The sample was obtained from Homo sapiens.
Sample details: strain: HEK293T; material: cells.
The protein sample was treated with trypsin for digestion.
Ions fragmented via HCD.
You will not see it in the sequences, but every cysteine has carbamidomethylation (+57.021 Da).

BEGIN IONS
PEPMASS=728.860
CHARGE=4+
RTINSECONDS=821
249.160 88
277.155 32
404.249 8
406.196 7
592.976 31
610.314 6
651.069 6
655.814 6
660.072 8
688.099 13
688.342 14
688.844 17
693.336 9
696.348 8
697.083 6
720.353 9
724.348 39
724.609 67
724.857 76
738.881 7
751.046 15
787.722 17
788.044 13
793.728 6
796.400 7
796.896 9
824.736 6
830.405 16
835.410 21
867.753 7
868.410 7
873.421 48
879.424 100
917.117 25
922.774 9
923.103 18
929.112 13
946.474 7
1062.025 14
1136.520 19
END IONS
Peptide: YLEEQKTEN[+0.9840]GKDKEQKQTNTDKEK (confidence 85%); else something else (confidence 15%)
Mods: deamidation on N9
Molecular formula: C121H198N34O49
Intensity explained: 70%
Cleavages seen: 11 of 23
Precursor neutral mass: 2911.411 Da
Residues the ladder does not order: E4-E8, G10-K11, K13-E14, Q15-Q17, T18-D21, K22-E23
Fragment assignments: 404.249 [y3] | 835.410 [y7] | 610.314 [y10^2+] | 738.881 [y12^2+] | 796.400 [y13^2+] | 592.976 [y15^3+] | 946.474 [y16^2+] | 879.424 [y22^3+] | 917.117 [y23^3+] | 277.155 [b2] | 406.196 [b3] | 1136.520 [b9] | 693.336 [b17^3+] | 922.774 [b23^3+] | 249.160 [a2] | 724.348 [precursor-18^4+] | 724.609 [precursor-17^4+] | 724.857 [precursor-17^4+ isotope] | 796.896 [y13^2+ isotope] | 923.103 [b23^3+ isotope]